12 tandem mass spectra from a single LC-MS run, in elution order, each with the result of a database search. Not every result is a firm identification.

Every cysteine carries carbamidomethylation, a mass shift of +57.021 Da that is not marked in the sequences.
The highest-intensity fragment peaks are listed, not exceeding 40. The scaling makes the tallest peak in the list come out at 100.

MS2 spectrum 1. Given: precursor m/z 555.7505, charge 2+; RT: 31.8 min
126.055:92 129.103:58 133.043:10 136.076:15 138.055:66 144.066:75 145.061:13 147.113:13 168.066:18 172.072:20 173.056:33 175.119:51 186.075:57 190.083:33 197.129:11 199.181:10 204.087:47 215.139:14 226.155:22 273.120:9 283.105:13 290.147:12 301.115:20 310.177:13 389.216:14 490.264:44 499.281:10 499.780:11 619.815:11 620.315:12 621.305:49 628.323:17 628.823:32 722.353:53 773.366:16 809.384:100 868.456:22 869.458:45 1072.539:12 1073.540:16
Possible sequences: {"DGQSTMTVDR as its M+1 isotope": "secure, 99%"}
Interpreted peaks: 145.061: a(2) | 173.056: b(2) | 175.119: y(1) | 273.120: a(3) | 283.105: b(3)-H2O | 290.147: y(2) | 301.115: b(3) | 389.216: y(3) | 490.264: y(4) | 621.305: y(5) | 722.353: y(6) | 809.384: y(7)

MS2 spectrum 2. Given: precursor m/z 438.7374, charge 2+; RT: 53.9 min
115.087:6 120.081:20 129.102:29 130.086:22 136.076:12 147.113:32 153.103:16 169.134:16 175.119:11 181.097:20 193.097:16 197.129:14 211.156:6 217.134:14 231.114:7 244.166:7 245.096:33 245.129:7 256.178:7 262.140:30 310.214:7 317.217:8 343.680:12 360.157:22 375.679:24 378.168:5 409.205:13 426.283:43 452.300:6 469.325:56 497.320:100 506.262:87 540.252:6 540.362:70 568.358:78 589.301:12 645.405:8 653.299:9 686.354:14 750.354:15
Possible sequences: {"ACDLVGLK as its M+1 isotope": "outside chance, 30%", "something else": "favoured, 70%"}
Interpreted peaks: 129.102: y(1)-H2O | 130.086: y(1)-NH3 | 147.113: y(1) | 317.217: y(3)

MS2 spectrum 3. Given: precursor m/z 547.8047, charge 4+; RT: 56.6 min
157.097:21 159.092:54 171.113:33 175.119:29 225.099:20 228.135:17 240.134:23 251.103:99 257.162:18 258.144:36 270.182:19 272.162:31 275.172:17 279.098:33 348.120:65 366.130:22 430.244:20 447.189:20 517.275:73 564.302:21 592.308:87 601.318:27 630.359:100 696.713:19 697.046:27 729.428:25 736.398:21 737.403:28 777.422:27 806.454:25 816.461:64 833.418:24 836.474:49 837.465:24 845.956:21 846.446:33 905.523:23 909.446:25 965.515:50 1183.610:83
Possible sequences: {"VGIVQHSIAVPTDRPVNEQK as its M+1 isotope": "probable, 90%"}
Interpreted peaks: 157.097: b(2) | 257.162: y(2)-H2O | 258.144: y(2)-NH3 | 270.182: b(3) | 272.162: SIA internal | 275.172: y(2) | 564.302: y(15)^3 | 592.308: y(10)^2 | 696.713: y(19)^3 | 697.046: y(19)^3 iso1 | 777.422: y(14)^2 | 845.956: y(15)^2 | 905.523: b(9) | 1183.610: y(10)

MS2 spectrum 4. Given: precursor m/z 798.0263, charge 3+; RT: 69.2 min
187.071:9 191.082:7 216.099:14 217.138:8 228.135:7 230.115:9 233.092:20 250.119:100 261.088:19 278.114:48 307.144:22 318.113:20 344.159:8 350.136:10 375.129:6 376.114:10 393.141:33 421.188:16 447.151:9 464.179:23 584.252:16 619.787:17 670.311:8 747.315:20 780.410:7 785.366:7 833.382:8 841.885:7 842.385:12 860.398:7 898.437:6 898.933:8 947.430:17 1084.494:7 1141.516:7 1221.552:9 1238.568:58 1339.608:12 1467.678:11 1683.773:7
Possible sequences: {"NYDAMINTGATPGHSIYYNCK as its M+2 isotope": "secure, 99%"}
Interpreted peaks: 187.071: DA internal | 216.099: NT internal | 228.135: IN internal | 230.115: TGA internal | 250.119: a(2) | 261.088: b(2)-NH3 | 278.114: b(2) | 307.144: y(2) | 318.113: DAM internal | 344.159: NTGA internal | 350.136: YDA internal | 375.129: b(3)-H2O | 376.114: b(3)-NH3 | 393.141: b(3) | 421.188: y(3) | 447.151: b(4)-NH3 | 464.179: b(4) | 584.252: y(4) | 619.787: y(10)^2 | 670.311: y(11)^2 | 747.315: y(5) | 841.885: y(15)^2 | 842.385: y(15)^2 iso1 | 860.398: y(6) | 947.430: y(7) | 1084.494: y(8) | 1141.516: y(9) | 1238.568: y(10) | 1339.608: y(11) | 1467.678: y(13)

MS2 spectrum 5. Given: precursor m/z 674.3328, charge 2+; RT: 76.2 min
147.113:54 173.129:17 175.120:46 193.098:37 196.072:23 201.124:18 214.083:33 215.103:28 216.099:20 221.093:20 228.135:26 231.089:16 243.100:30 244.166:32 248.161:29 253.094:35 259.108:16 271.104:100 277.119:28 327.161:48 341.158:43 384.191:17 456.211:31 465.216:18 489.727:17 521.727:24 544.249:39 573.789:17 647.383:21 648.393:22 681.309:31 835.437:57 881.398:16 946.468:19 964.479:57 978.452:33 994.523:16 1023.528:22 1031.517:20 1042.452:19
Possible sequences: {"[Acetyl]-NGGLEGMSQLATK": "probable, 85%", "something else": "outside chance, 15%"}
Interpreted peaks: 147.113: y(1) | 196.072: b(2)-H2O | 214.083: b(2) | 228.135: GGL internal | 248.161: y(2) | 253.094: b(3)-H2O | 271.104: b(3) | 384.191: b(4) | 835.437: y(8) | 946.468: y(9)-H2O | 964.479: y(9)

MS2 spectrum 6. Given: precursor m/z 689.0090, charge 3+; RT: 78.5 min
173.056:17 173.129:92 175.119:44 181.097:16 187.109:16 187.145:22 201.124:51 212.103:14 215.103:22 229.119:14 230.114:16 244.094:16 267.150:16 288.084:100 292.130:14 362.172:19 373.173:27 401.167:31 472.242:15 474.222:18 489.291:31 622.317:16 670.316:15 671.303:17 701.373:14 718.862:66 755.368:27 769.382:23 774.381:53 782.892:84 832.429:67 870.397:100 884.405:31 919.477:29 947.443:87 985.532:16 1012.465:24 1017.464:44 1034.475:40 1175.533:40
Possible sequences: {"N[Deamidated]GDLVQGSYSLVEPDGTRR as its M+1 isotope": "probable, 90%"}
Interpreted peaks: 173.056: b(2) | 175.119: y(1) | 288.084: b(3) | 373.173: a(4) | 401.167: b(4) | 489.291: y(4) | 701.373: y(6) | 718.862: y(13)^2 | 774.381: y(14)-NH3^2 | 782.892: y(14)^2 | 832.429: y(15)^2

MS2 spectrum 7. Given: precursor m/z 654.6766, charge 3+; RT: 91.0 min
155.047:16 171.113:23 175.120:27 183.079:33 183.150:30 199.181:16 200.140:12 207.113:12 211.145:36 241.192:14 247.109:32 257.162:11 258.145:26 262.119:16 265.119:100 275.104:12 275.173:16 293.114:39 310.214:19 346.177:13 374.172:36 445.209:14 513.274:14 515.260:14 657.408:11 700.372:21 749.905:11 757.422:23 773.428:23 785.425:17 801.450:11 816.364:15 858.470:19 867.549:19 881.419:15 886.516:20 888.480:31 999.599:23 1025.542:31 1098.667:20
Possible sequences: {"EYVAVFNLHSAVENIQK as its M+1 isotope": "secure, 99%"}
Interpreted peaks: 171.113: VA internal | 257.162: y(2)-H2O | 258.145: y(2)-NH3 | 262.119: FN internal | 265.119: a(2) | 275.104: b(2)-H2O | 275.173: y(2) | 293.114: b(2) | 374.172: b(3)-H2O | 445.209: b(4)-H2O | 513.274: y(9)^2 | 700.372: y(12)^2 | 749.905: y(13)^2 | 785.425: y(14)^2 | 801.450: y(7) | 888.480: y(8) | 1025.542: y(9)

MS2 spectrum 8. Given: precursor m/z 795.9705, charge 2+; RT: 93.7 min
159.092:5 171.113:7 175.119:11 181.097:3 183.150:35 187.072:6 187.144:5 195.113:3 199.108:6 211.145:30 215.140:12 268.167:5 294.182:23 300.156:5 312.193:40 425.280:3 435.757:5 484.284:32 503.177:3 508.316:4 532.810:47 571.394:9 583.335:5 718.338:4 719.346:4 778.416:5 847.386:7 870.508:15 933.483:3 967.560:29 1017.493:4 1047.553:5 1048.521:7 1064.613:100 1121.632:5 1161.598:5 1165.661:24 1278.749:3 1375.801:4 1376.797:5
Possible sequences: {"LTPITPPPSDIVIAR as its M+1 isotope": "secure, 99%"}
Interpreted peaks: 171.113: TP-CO internal | 175.119: y(1) | 181.097: TP-H2O internal | 183.150: PI-CO internal | 187.144: a(2) | 195.113: PP internal | 199.108: TP internal | 211.145: PI internal | 215.140: b(2) | 294.182: b(3)-H2O | 312.193: b(3) | 425.280: b(4) | 435.757: y(8)^2 | 484.284: y(9)^2 | 508.316: b(5)-H2O | 532.810: y(10)^2 | 571.394: y(5) | 583.335: y(11)^2 | 870.508: y(8) | 967.560: y(9) | 1064.613: y(10) | 1165.661: y(11) | 1278.749: y(12) | 1375.801: y(13) | 1376.797: y(13) iso1

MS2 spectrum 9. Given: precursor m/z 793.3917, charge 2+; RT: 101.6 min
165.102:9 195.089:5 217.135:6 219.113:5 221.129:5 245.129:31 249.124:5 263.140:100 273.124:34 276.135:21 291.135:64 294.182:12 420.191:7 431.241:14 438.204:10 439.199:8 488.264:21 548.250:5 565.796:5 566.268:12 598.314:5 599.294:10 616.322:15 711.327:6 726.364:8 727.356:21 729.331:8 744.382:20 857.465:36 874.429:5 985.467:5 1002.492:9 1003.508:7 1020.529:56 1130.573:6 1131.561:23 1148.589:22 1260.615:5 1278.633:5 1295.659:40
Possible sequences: {"[Acetyl]-TFFQYLQQGHFK": "favoured, 75%", "something else": "outside chance, 25%"}
Interpreted peaks: 195.089: GH internal | 263.140: a(2) | 273.124: b(2)-H2O | 276.135: FQ internal | 291.135: b(2) | 294.182: y(2) | 420.191: b(3)-H2O | 431.241: y(3) | 438.204: b(3) | 439.199: FQY internal | 488.264: y(4) | 548.250: b(4)-H2O | 566.268: b(4) | 599.294: y(5)-NH3 | 616.322: y(5) | 727.356: y(6)-NH3 | 729.331: b(5) | 744.382: y(6) | 857.465: y(7) | 1003.508: y(8)-NH3 | 1020.529: y(8) | 1131.561: y(9)-NH3 | 1148.589: y(9) | 1278.633: y(10)-NH3 | 1295.659: y(10)

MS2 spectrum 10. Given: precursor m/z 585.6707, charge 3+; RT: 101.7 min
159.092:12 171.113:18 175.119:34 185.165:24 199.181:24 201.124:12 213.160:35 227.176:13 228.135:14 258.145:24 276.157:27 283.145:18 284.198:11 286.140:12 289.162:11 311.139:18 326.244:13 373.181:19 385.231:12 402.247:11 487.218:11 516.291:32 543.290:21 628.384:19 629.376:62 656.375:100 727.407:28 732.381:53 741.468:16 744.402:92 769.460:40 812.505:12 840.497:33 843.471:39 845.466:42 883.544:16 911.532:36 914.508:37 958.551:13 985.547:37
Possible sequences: {"TRDGLLIAAVDLNLNR as its M+1 isotope": "secure, 99%"}
Interpreted peaks: 171.113: GL internal | 175.119: y(1) | 199.181: LL-CO internal | 227.176: LL internal | 228.135: LN internal | 284.198: GLL internal | 286.140: DGL internal | 289.162: y(2) | 373.181: b(3) | 385.231: b(7)^2 | 402.247: y(3) | 516.291: y(4) | 543.290: b(5) | 628.384: a(6) | 629.376: y(5) | 656.375: b(6) | 741.468: a(7) | 744.402: y(6) | 769.460: b(7) | 812.505: a(8) | 840.497: b(8) | 843.471: y(7) | 883.544: a(9) | 911.532: b(9) | 914.508: y(8) | 985.547: y(9)

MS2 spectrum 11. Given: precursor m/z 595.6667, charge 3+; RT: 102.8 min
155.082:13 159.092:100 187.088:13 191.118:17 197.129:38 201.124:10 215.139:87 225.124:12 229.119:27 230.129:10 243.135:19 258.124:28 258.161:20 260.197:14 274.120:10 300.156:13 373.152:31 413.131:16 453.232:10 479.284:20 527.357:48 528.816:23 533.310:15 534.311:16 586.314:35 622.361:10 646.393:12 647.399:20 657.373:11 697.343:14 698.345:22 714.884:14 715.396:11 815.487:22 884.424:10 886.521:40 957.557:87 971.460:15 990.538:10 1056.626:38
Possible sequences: {"ELLDAWVAACKPLGLK as its M+1 isotope": "secure, 99%"}
Interpreted peaks: 159.092: imm(W) | 201.124: LD-CO internal | 215.139: a(2) | 225.124: b(2)-H2O | 229.119: LD internal | 230.129: AW-CO internal | 243.135: b(2) | 258.124: AW internal | 260.197: y(2) | 300.156: LDA internal | 373.152: DAW internal | 453.232: b(4)-H2O | 479.284: y(9)^2 | 527.357: y(5) | 528.816: y(10)^2 | 657.373: y(12)^2 | 714.884: y(13)^2 | 815.487: y(7) | 886.521: y(8) | 957.557: y(9) | 1056.626: y(10)

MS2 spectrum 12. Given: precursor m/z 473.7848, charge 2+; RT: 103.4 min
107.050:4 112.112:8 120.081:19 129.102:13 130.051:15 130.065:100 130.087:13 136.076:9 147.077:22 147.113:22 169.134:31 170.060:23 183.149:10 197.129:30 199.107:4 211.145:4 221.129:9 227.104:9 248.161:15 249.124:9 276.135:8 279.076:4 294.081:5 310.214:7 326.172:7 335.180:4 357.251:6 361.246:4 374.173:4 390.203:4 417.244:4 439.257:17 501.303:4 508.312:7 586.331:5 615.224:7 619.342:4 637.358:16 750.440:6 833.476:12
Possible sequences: unknown

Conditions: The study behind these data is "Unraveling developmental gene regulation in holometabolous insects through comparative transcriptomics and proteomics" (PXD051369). The sample originates from Bombyx mori. Cleavage enzyme: trypsin. The measurements used Orbitrap Exploris 480 as the mass spectrometer and HCD for fragmentation.